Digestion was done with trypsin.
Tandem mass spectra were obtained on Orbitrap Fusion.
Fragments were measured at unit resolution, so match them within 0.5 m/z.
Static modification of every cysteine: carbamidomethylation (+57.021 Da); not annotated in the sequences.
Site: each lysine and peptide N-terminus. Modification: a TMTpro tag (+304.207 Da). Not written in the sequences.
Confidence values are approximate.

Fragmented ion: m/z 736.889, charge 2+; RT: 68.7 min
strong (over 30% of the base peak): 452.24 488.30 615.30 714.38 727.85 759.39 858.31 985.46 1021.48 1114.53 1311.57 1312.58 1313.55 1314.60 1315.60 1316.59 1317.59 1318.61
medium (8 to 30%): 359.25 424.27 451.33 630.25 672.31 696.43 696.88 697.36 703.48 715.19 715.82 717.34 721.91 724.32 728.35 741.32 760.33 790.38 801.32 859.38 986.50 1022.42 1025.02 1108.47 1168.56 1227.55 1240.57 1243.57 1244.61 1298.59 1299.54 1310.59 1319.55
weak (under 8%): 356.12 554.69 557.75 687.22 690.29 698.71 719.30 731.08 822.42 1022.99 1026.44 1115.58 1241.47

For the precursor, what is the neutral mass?
The expression (m/z − 1.00728) × 2 evaluates to 1471.763 Da.

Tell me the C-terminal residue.
Arginine, i.e. R.

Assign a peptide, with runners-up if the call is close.
FYGSPEELAR
Confidence: near certain

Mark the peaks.
y3+ (359.25) | a1+ (424.27) | b1+ (452.24) | y4+ (488.30) | b2+ (615.30) | b3+ (672.31) | y6-H2O+ (696.43) | y6-NH3+ (697.36) | y6+ (714.38) | y6+ isotope (715.19) | precursor-H2O++ (727.85) | b4-H2O+ (741.32) | b4+ (759.39) | b4+ isotope (760.33) | y7+ (801.32) | y8+ (858.31) | y8+ isotope (859.38) | b6+ (985.46) | b6+ isotope (986.50) | y9+ (1021.48) | y9+ isotope (1022.42) | b7+ (1114.53) | b7+ isotope (1115.58) | b8+ (1227.55) | b9+ (1298.59) | b9+ isotope (1299.54)

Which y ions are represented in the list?
y3, y4, y6, y7, y8 and y9.